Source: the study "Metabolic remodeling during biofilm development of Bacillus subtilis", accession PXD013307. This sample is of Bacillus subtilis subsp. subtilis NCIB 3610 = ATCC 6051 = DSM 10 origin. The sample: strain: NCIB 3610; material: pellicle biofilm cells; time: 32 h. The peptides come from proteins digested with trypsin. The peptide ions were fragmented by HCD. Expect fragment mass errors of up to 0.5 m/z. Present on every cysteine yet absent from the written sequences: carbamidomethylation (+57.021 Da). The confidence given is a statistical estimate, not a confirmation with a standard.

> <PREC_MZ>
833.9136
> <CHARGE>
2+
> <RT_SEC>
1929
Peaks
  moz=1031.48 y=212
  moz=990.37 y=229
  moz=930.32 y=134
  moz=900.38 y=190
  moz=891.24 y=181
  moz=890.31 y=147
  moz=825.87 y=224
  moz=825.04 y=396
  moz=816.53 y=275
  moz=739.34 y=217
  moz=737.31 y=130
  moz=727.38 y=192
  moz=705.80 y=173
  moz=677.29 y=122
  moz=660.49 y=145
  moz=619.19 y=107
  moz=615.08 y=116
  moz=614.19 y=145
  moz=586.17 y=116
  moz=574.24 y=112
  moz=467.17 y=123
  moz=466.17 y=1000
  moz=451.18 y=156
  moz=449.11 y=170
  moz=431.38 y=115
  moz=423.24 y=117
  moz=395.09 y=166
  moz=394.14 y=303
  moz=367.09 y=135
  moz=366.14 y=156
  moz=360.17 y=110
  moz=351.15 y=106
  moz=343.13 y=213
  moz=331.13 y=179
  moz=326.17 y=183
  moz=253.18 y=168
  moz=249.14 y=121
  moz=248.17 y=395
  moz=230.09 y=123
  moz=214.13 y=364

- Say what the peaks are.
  {"360.17": "y3 +GQR", "574.24": "y5 +TI", "737.31": "y6 +Y", "900.38": "y7 +Y", "1031.48": "y8 +M", "727.38": "y12^2+", "214.13": "b2 +GR", "351.15": "b3 +H", "466.17": "b4 +D", "930.32": "b8", "343.13": "y3-NH3", "449.11": "b4-NH3", "619.19": "b6-NH3", "825.04": "p-H2O^2+", "467.17": "b4 isotope"}

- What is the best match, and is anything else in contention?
  GRHDGLMYYTIGQR
Certainty: 99%
Also possible: nothing close

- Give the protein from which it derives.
  tRNA-specific 2-thiouridylase MnmA (mnmA, O35020), residues 231 to 244.

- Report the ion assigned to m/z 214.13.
  The peak at m/z 214.13 belongs to b2, i.e. the first 2 residues (GR), charge 1+.